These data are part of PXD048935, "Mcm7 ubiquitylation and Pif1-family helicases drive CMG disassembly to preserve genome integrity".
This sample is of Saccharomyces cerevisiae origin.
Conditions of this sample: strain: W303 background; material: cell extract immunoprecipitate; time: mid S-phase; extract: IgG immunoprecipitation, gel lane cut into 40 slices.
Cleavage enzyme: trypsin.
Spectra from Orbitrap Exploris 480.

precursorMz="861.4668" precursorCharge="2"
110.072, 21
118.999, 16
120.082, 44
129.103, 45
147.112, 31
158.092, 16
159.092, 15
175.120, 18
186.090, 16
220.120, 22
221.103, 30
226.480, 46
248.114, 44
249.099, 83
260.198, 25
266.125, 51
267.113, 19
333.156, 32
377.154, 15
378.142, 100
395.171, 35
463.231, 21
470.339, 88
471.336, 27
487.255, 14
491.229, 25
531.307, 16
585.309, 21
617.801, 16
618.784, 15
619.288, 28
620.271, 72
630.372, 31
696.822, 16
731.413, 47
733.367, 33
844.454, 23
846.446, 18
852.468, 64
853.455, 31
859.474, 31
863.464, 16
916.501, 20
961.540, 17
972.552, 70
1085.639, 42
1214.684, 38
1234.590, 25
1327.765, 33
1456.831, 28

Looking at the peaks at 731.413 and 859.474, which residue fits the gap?
The interval measures 128.061 and matches glutamine (Q), residue mass 128.059.

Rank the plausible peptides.
QHELEILQTC[Carbamidomethyl]PLLK
Estimated probability: 0.99

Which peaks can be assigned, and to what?
147.112 is y1, 260.198 is y2, 470.339 is y4, 630.372 is y5, 731.413 is y6, 859.474 is y7, 972.552 is y8, 1085.639 is y9, 1214.684 is y10, 1327.765 is y11, 1456.831 is y12, 266.125 is b2, 395.171 is b3, 863.464 is b7, 129.103 is y1-H2O, 248.114 is b2-H2O, 249.099 is b2-NH3, 377.154 is b3-H2O, 378.142 is b3-NH3, 491.229 is b4-NH3, 619.288 is b5-H2O, 620.271 is b5-NH3, 846.446 is b7-NH3, 487.255 is b8-H2O²⁺, 1234.590 is b10-H2O, 617.801 is b10-H2O²⁺, 852.468 is parent-H2O²⁺, 110.072 is H immonium

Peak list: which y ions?
y1, y2, y4, y5, y6, y7, y8, y9, y10, y11 and y12.

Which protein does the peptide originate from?
Protein DIA2 (DIA2, Q08496), residues 355 to 368.

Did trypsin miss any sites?
Missed cleavages: none.

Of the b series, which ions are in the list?
b2, b3 and b7.